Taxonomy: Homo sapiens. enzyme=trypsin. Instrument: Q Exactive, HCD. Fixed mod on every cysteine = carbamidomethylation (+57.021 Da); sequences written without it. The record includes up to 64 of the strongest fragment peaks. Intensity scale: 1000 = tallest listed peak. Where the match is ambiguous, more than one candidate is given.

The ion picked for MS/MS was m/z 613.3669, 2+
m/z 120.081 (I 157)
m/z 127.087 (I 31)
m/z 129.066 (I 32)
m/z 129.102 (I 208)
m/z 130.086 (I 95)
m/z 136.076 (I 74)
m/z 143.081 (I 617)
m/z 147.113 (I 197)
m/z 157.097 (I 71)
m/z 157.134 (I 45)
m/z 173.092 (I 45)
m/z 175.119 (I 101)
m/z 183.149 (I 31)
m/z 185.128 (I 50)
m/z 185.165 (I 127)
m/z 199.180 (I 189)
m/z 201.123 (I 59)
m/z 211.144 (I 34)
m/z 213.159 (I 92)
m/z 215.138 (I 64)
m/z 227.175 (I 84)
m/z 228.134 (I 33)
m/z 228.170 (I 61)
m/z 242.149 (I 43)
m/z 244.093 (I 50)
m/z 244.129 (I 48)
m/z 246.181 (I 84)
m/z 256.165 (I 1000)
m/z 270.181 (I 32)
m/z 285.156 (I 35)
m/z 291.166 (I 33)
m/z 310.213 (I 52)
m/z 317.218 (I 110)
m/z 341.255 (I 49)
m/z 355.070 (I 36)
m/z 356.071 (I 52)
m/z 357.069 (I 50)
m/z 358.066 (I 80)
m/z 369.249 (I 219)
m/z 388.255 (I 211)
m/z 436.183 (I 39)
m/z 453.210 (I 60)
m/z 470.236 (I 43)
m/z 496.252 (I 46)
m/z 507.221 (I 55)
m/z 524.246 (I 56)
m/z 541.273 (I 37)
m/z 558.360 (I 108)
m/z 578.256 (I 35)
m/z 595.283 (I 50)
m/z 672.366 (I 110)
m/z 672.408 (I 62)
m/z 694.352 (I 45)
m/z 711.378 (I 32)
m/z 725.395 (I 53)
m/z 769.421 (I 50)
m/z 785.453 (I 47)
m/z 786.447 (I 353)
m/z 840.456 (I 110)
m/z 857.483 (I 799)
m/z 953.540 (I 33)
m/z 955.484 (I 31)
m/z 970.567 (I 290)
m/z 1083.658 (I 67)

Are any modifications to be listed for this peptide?
Yes, the peptide bears carbamylation on the N-terminus.

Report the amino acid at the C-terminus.
The residue is lysine (K).

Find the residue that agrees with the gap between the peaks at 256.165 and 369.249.
gap=113.084; residue=leucine or isoleucine (L/I); residue mass=113.084

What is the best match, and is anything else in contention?
[Carbamyl]-VLIANNGIAAVK - 90%

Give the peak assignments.
m/z 129.102: y1-H2O+
m/z 130.086: y1-NH3+
m/z 143.081: b1+
m/z 147.113: y1+
m/z 157.134: int. IA-CO
m/z 185.128: int. IA
m/z 199.180: int. LI-CO
m/z 227.175: int. LI
m/z 228.170: a2+
m/z 242.149: int. GIA
m/z 246.181: y2+
m/z 256.165: b2+
m/z 285.156: int. NGI
m/z 317.218: y3+
m/z 341.255: a3+
m/z 369.249: b3+
m/z 388.255: y4+
m/z 558.360: y6+
m/z 672.408: y7+
m/z 725.395: b7+
m/z 769.421: y8-NH3+
m/z 786.447: y8+
m/z 840.456: y9-NH3+
m/z 857.483: y9+
m/z 953.540: y10-NH3+
m/z 970.567: y10+
m/z 1083.658: y11+

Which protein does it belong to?
Acetyl-CoA carboxylase 1 (ACACA, Q13085), residues 121 to 132; number of other genes with the same peptide: 1.